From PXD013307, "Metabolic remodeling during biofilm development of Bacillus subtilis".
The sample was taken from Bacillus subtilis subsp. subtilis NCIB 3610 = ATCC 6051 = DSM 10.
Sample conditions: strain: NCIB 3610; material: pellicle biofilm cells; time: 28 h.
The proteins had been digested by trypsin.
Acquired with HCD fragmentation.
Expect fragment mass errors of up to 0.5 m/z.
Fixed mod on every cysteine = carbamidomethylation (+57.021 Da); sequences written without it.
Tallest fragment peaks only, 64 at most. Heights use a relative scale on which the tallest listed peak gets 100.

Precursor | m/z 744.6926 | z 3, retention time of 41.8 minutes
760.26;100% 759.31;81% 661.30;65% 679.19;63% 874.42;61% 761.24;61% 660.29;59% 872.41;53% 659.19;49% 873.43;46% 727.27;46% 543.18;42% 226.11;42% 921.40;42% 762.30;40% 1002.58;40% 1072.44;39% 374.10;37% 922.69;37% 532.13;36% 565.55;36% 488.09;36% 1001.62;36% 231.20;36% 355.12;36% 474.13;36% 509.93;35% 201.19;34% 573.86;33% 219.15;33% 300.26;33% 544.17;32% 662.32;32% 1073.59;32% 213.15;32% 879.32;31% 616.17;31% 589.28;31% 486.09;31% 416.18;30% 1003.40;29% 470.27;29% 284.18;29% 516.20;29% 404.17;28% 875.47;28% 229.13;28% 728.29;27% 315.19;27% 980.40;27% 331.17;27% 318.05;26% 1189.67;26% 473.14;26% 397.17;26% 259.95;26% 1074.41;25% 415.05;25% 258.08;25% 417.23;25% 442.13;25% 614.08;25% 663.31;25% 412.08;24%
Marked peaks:
y4	404.17
y5	532.13
y6	679.19
y8	921.40
y10^2+	573.86
y12^2+	660.29
y19^2+	980.40
b7	488.09
b12^2+	486.09
y2-H2O	258.08
y3-H2O	315.19
Leading candidate: GSAGSGAAQNIGDPQEIFQAGTR, probability 0.90
Mods: none
Formula: C92H146N30O35
Calculated mass: 2231.0567 Da
Mass error: -0.3 ppm
Intensity explained: 17%
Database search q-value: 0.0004
Source protein: Multidrug resistance protein 3 (bmr3, P96712)
Position in protein: 434-456
Protein's organism: Bacillus subtilis
Neutral mass: 2231.056 Da
Order taken from the database: G1-G4, S5-A7, A8-I11, P14-Q15, E16-I17, A20-R23